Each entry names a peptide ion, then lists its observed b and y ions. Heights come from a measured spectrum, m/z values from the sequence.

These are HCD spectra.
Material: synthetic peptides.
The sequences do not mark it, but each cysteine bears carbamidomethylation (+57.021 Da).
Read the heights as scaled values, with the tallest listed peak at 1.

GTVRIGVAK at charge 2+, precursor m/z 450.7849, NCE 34
(147.113; 1.00) = y_1
(159.076; 0.05) = b_2
(218.150; 0.47) = y_2
(244.166; 0.02) = y_5++
(258.145; 0.12) = b_3
(292.679; 0.06) = b_6++
(317.218; 0.06) = y_3
(374.240; 0.07) = y_4
(414.246; 0.19) = b_4
(422.274; 0.05) = y_8++
(527.330; 0.20) = b_5
(584.352; 0.40) = b_6
(643.425; 0.10) = y_6
(683.420; 0.91) = b_7
(742.493; 0.11) = y_7
(754.457; 0.62) = b_8

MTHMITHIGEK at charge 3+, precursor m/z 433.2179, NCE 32
(147.113; 0.81) = y_1
(167.092; 0.17) = y_3++
(233.095; 0.13) = b_2
(251.101; 0.04) = b_4++
(276.155; 0.12) = y_2
(292.164; 0.22) = y_5++
(333.177; 1.00) = y_3
(342.687; 0.13) = y_6++
(370.154; 0.56) = b_3
(399.229; 0.07) = y_7++
(426.696; 0.12) = b_7++
(446.261; 0.85) = y_4
(464.750; 0.17) = y_8++
(483.238; 0.39) = b_8++
(501.195; 0.25) = b_4
(533.279; 0.51) = y_9++
(583.320; 0.35) = y_5
(583.803; 0.17) = y_10++
(614.279; 0.15) = b_5
(684.367; 0.60) = y_6
(715.327; 0.16) = b_6
(797.452; 0.45) = y_7
(928.492; 0.64) = y_8

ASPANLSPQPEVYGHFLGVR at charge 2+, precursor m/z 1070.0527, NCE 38
(175.119; 0.22) = y_1
(256.129; 0.19) = b_3
(327.166; 0.12) = b_4
(331.209; 0.14) = y_3
(441.209; 0.08) = b_5
(444.293; 0.17) = y_4
(554.293; 0.12) = b_6
(591.361; 0.22) = y_5
(637.338; 0.09) = y_11++
(728.420; 0.12) = y_6
(785.442; 0.30) = y_7
(948.505; 0.30) = y_8
(1047.573; 0.28) = y_9
(1176.616; 0.07) = y_10
(1273.669; 0.93) = y_11
(1401.727; 0.08) = y_12
(1498.780; 1.00) = y_13
(1585.812; 0.37) = y_14
(1698.896; 0.06) = y_15

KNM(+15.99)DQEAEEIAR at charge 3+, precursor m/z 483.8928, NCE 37
(175.119; 0.60) = y_1
(180.124; 0.02) = y_3++
(195.594; 0.02) = b_3++
(243.145; 0.06) = b_2
(246.156; 0.52) = y_2
(253.107; 0.04) = b_4++
(317.137; 0.03) = b_5++
(359.240; 0.63) = y_3
(381.658; 0.03) = b_6++
(390.181; 0.12) = b_3
(488.283; 0.98) = y_4
(505.208; 0.30) = b_4
(617.325; 1.00) = y_5
(633.266; 0.19) = b_5
(688.362; 0.59) = y_6
(762.309; 0.21) = b_6
(817.405; 0.10) = y_7
(833.346; 0.05) = b_7
(962.388; 0.01) = b_8

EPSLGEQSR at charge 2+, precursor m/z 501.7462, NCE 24
(175.119; 0.03) = y_1
(227.103; 0.01) = b_2
(262.151; 0.10) = y_2
(288.640; 0.01) = y_5++
(314.135; 0.01) = b_3
(345.182; 0.05) = y_6++
(388.698; 0.11) = y_7++
(390.210; 0.17) = y_3
(427.219; 0.01) = b_4
(437.225; 0.06) = y_8++
(484.240; 0.03) = b_5
(519.252; 0.14) = y_4
(576.274; 1.00) = y_5
(613.283; 0.01) = b_6
(689.358; 0.07) = y_6
(741.341; 0.01) = b_7
(776.390; 0.15) = y_7
(873.442; 0.01) = y_8

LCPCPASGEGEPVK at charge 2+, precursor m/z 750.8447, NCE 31
(147.113; 0.07) = y_1
(274.122; 0.41) = b_2
(343.234; 0.11) = y_3
(485.746; 0.10) = y_10++
(529.298; 0.03) = y_5
(531.205; 0.04) = b_4
(565.761; 0.12) = y_11++
(614.287; 0.79) = y_12++
(628.258; 0.05) = b_5
(694.303; 0.17) = y_13++
(715.362; 0.06) = y_7
(802.394; 0.10) = y_8
(873.431; 0.07) = y_9
(970.484; 1.00) = y_10
(1130.515; 0.09) = y_11
(1227.567; 0.86) = y_12

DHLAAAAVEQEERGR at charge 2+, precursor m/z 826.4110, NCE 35
(175.119; 0.05) = y_1
(232.140; 0.08) = y_2
(253.093; 1.00) = b_2
(366.177; 0.51) = b_3
(388.242; 0.10) = y_3
(437.214; 0.24) = b_4
(501.752; 0.01) = y_8++
(508.251; 0.16) = b_5
(517.284; 0.07) = y_4
(537.270; 0.01) = y_9++
(572.789; 0.02) = y_10++
(579.289; 0.12) = b_6
(608.307; 0.03) = y_11++
(643.826; 0.09) = y_12++
(646.327; 0.01) = y_5
(650.326; 0.08) = b_7
(700.368; 0.11) = y_13++
(710.844; 0.01) = b_13++
(739.355; 0.01) = b_14++
(749.394; 0.03) = b_8
(768.898; 0.93) = y_14++
(774.385; 0.07) = y_6
(878.437; 0.02) = b_9
(903.428; 0.03) = y_7
(1002.496; 0.03) = y_8
(1006.495; 0.01) = b_10
(1073.533; 0.05) = y_9
(1135.538; 0.01) = b_11
(1144.571; 0.06) = y_10
(1215.608; 0.06) = y_11
(1264.580; 0.01) = b_12
(1286.645; 0.10) = y_12
(1399.729; 0.04) = y_13
(1420.682; 0.01) = b_13
(1477.703; 0.01) = b_14

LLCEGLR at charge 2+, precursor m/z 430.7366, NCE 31
(175.119; 0.08) = y_1
(227.175; 0.19) = b_2
(317.652; 0.09) = y_5++
(345.224; 0.13) = y_3
(374.195; 0.07) = y_6++
(387.206; 0.02) = b_3
(474.267; 0.14) = y_4
(634.298; 1.00) = y_5
(747.382; 0.27) = y_6

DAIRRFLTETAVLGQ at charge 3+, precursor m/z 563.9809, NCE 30
(147.076; 0.06) = y_1
(187.071; 0.23) = b_2
(204.098; 0.04) = y_2
(300.155; 0.05) = b_3
(317.182; 0.02) = y_3
(487.283; 0.01) = b_8++
(487.287; 0.01) = y_5
(551.804; 0.03) = b_9++
(588.335; 0.01) = y_6
(602.328; 0.05) = b_10++
(637.846; 0.45) = b_11++
(687.380; 1.00) = b_12++
(743.922; 0.41) = b_13++
(759.426; 0.01) = b_6
(772.433; 0.80) = b_14++

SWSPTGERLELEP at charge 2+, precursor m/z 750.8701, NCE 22
(116.071; 0.43) = y_1
(245.113; 0.07) = y_2
(274.119; 0.31) = b_2
(358.197; 0.02) = y_3
(361.151; 0.16) = b_3
(570.798; 0.25) = y_10++
(572.275; 0.02) = b_10++
(614.314; 0.17) = y_11++
(628.817; 0.08) = b_11++
(693.338; 1.00) = b_12++
(942.489; 0.03) = y_8
(1043.537; 0.03) = y_9
(1140.589; 0.30) = y_10
(1143.543; 0.09) = b_10
(1227.622; 0.22) = y_11
(1256.627; 0.19) = b_11
(1385.670; 0.41) = b_12